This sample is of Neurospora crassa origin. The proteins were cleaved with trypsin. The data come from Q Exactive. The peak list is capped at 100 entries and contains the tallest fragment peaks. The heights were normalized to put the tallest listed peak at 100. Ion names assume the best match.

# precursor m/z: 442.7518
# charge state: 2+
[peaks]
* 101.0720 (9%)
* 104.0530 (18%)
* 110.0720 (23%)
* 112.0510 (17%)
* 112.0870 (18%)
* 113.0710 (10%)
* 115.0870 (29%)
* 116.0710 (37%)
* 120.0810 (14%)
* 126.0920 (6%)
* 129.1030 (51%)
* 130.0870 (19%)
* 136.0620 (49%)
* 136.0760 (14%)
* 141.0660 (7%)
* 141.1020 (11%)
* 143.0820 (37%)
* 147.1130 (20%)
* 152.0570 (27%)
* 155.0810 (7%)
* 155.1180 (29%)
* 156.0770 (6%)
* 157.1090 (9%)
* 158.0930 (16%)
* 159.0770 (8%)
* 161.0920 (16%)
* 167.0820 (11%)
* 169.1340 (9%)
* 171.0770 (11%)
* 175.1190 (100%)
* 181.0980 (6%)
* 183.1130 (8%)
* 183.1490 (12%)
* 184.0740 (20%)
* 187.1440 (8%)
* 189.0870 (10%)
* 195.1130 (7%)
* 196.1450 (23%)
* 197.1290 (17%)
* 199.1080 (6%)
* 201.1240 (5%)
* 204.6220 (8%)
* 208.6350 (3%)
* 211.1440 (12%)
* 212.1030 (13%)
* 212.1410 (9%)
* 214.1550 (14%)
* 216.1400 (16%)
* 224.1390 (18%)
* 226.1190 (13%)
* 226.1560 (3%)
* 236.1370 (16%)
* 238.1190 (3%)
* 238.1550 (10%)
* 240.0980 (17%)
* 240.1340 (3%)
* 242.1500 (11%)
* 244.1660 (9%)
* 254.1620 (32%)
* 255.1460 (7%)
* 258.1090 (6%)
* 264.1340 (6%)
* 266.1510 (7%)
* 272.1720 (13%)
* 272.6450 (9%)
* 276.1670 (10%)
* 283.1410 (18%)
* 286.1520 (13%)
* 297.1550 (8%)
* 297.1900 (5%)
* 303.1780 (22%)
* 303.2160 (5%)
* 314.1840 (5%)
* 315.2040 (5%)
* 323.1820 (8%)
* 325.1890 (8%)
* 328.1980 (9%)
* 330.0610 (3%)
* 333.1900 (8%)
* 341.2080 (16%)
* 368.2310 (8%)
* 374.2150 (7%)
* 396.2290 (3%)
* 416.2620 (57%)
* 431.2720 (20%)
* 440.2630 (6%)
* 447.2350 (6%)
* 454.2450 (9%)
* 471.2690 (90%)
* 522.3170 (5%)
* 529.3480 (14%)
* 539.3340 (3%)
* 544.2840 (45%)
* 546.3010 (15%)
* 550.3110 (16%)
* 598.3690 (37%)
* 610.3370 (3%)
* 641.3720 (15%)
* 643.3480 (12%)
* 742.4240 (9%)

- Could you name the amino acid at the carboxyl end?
  Arginine, i.e. R.

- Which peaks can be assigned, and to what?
  175.1190 is y1 +R, 374.2150 is y4 +GAA, 471.2690 is y5 +P, 236.1370 is y5 2+, 641.3720 is y7 +GL, 742.4240 is y8 +T, 143.0820 is b2 +AA, 157.1090 is y1-H2O, 158.0930 is y1-NH3, 454.2450 is y5-NH3, 226.1190 is b3-H2O, 283.1410 is b4-H2O, 396.2290 is b5-H2O, 115.0870 is a2, 297.1550 is PGAA internal, 325.1890 is GLPG internal, 112.0870 is immonium R-NH3

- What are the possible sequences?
  * AATGLPGAAR, very strong, 99%

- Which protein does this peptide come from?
  NADH-ubiquinone oxidoreductase 78 kDa subunit, mitochondrial (nuo78, P24918), residues 612 to 621.